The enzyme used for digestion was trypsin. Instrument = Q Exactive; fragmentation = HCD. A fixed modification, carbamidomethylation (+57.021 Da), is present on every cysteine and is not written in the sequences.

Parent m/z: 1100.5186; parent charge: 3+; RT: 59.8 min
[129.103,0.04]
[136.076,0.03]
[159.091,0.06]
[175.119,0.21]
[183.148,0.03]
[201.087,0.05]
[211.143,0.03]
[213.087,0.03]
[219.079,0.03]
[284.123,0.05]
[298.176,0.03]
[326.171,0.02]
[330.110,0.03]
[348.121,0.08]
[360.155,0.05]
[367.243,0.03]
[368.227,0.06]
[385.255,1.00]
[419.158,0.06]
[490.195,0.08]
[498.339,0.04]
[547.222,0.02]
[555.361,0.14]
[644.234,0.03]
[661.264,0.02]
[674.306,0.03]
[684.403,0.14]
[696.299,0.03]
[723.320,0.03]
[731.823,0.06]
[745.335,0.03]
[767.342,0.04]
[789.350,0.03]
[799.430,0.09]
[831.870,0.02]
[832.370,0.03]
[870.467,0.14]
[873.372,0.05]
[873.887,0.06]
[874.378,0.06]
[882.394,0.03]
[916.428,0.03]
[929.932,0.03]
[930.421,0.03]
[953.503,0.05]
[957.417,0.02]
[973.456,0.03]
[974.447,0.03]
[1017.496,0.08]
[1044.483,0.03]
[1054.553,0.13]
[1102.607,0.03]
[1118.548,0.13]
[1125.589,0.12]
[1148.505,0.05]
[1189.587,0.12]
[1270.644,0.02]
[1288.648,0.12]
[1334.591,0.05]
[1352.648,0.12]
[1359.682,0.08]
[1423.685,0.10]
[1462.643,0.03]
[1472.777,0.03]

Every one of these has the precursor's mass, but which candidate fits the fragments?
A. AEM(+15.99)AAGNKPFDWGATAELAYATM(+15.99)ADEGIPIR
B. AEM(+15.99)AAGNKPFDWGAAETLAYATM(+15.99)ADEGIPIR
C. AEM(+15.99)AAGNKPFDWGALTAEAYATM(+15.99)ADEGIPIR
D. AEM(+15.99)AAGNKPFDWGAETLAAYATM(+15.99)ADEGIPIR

(B)

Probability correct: 0.99
Peak labels: y3 385.255, y1 175.119, y8 870.467, y5 555.361, y6 684.403, y10-CH4SO 1054.553, y10 1118.548, y12-CH4SO 1288.648, y12 1352.648, y11-CH4SO 1125.589, y11 1189.587, y13 1423.685, y7 799.430, y13-CH4SO 1359.682, b5 490.195, y9 1017.496, b3 348.121, immonium W 159.091, b4 419.158, b14²⁺ 731.823, y3-NH3 368.227, y9-CH4SO 953.503, b2 201.087, internal-PFD 360.155, b11 1148.505, b3-CH4SO 284.123, b12 1334.591, y4 498.339, b15²⁺ 767.342, immonium Y 136.076, b17²⁺ 882.394, b8 789.350, b19²⁺ 974.447, b3-H2O 330.110, b14 1462.643, b16²⁺+i 832.370, y3-H2O 367.243, internal-IP 211.143, internal-M(+15.99)A 219.079, b13²⁺ 696.299, internal-IP-CO 183.148, b18-H2O²⁺ 929.932, b18-NH3²⁺ 930.421, y14-CH4SO 1472.777, b7-NH3 644.234, b6 547.222, b7 661.264, b16²⁺ 831.870